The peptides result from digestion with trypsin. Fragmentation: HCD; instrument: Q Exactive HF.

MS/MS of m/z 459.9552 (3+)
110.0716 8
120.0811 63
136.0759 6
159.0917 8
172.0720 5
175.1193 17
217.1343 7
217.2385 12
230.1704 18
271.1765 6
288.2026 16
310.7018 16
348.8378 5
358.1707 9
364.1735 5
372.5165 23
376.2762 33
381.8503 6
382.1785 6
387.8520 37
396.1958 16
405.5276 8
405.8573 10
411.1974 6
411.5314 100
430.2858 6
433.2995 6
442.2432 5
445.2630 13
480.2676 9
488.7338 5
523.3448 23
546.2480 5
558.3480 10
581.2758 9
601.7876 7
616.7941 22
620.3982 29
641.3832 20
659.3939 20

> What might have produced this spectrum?
[+229.1629]-NTITVPFK[+229.1629]
Certainty: firm, 99%

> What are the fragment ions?
120.0811: imm(F), 376.2762: y1, 620.3982: y3, 523.3448: y2, 659.3939: b4, 641.3832: b4-H2O, 230.1704: tag ion, 310.7018: y3²⁺, 445.2630: b2, 558.3480: b3

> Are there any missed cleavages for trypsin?
No missed sites.

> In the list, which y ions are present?
y1, y2 and y3.

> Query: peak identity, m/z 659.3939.
Peak m/z 659.3939 -> b4: the first 4 residues (NTIT), charge 1+.